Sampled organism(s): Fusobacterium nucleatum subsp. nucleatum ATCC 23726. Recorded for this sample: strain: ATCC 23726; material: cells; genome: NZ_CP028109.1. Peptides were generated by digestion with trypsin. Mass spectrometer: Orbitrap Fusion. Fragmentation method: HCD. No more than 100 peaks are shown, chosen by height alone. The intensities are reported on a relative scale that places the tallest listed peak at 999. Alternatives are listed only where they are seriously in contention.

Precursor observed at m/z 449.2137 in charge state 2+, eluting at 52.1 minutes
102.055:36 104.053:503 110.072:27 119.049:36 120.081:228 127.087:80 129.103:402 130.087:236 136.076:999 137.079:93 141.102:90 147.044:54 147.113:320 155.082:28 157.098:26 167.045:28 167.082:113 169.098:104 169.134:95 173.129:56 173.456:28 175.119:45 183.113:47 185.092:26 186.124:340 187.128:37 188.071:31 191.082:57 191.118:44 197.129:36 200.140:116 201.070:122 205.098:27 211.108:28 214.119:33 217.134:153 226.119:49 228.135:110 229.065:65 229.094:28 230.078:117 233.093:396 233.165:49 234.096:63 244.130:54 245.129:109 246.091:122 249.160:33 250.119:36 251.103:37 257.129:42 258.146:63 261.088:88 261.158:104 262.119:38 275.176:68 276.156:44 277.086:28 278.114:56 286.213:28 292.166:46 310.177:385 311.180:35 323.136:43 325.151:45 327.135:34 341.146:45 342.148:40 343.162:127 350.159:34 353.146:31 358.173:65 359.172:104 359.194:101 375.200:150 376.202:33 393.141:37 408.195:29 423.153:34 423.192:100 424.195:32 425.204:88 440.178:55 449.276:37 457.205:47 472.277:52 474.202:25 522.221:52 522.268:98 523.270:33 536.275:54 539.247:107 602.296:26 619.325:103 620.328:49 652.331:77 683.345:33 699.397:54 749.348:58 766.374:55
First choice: MNLNDYK 0.90
Mods: none | Calculated monoisotopic mass: 896.4062 Da | Share of listed intensity explained: 43% | Bond coverage: 6 of 6 | Source protein: Electron transfer flavoprotein FAD-binding domain protein (etfA, D5RDU7) | Protein positions: 1-7
Peak identities: 147.113 y1; 310.177 y2; 425.204 y3; 539.247 y4; 652.331 y5; 766.374 y6; 246.091 b2; 359.172 b3; 129.103 y1-H2O; 130.087 y1-NH3; 292.166 y2-H2O; 522.221 y4-NH3; 749.348 y6-NH3; 229.065 b2-NH3; 343.162 int LND; 393.141 int NDY; 457.205 int NLND; 104.053 imm(M); 136.076 imm(Y); 137.079 imm(Y) isotope; 311.180 y2 isotope